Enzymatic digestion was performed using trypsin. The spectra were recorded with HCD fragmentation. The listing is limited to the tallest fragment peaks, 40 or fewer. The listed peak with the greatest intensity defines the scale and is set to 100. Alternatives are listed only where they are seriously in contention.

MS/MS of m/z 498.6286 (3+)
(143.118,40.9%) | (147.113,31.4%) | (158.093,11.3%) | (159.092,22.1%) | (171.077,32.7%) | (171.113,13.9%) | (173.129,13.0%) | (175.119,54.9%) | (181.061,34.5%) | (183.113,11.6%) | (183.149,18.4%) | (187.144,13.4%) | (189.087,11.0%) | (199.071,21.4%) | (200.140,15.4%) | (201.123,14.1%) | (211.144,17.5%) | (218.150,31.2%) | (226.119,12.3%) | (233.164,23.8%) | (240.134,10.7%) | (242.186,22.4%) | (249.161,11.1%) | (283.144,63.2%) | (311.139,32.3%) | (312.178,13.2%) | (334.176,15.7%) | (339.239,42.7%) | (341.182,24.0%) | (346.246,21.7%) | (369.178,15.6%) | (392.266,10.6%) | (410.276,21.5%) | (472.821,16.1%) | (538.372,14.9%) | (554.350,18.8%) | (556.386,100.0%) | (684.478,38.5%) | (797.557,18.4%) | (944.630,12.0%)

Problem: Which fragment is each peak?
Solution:
m/z 147.113: y1
m/z 189.087: a2
m/z 199.071: b2-H2O
m/z 200.140: y2-H2O
m/z 201.123: y2-NH3
m/z 218.150: y2
m/z 334.176: internal GLY
m/z 339.239: internal IKP
m/z 346.246: y3
m/z 369.178: b4-H2O
m/z 410.276: internal PLKA
m/z 472.821: y8(2+)
m/z 554.350: y9(2+)
m/z 556.386: y5
m/z 684.478: y6
m/z 797.557: y7
m/z 944.630: y8

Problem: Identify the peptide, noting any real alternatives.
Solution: ESGLYFIKPLKAK (99%)

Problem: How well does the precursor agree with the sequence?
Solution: By calculation the m/z is 498.6291, which means an error of -0.9 ppm.

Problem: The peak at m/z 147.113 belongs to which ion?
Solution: The annotation at m/z 147.113 is y1, which stands for the last residue (K), charge 1+.

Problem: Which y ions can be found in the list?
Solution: y1, y2, y3, y5, y6, y7, y8 and y9.